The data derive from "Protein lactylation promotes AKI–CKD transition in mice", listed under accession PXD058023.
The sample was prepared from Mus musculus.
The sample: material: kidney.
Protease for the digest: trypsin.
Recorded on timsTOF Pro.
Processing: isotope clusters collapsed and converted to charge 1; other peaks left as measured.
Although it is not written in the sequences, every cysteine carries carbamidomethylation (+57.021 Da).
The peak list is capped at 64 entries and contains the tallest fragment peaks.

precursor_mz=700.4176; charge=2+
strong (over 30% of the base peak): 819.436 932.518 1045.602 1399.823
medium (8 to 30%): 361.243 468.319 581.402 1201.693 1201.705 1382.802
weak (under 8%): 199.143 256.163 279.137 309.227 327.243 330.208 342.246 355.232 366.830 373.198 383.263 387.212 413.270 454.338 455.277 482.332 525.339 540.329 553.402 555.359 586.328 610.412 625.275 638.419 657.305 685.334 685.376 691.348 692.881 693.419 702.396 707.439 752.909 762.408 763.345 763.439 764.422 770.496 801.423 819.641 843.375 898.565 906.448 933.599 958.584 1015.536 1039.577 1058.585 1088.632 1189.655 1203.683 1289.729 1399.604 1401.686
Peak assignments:
361.243	y2 +K[hydroxyisobutyryl]K
762.408	y5 +SWQ
819.436	y6 +G
932.518	y7 +L
1045.602	y8 +L
1201.693	y10 +GV
199.143	b2 +VV
256.163	b3 +G
355.232	b4 +V
468.319	b5 +L
581.402	b6 +L
638.419	b7 +G
1039.577	b10 +SWQ
801.423	y6-H2O
707.439	b8-H2O
553.402	a6
1399.823	prec
383.263	int. GVLL
Proposed peptide: VVGVLLGSWQK[hydroxyisobutyryl]K (high, 85%); VVGVLLGSWQKK[hydroxyisobutyryl] (very low, 5%)
Monoisotopic mass: 1398.8235 Da
Error: -2.0 ppm
Explained intensity: 65%
Bond coverage: 7 of 11
Protein: 26S proteasome non-ATPase regulatory subunit 7 (Psmd7, P26516)
Species: Mus musculus
Observed mass: 1398.821 Da
Order not shown by the fragments: S8-Q10, K11-K12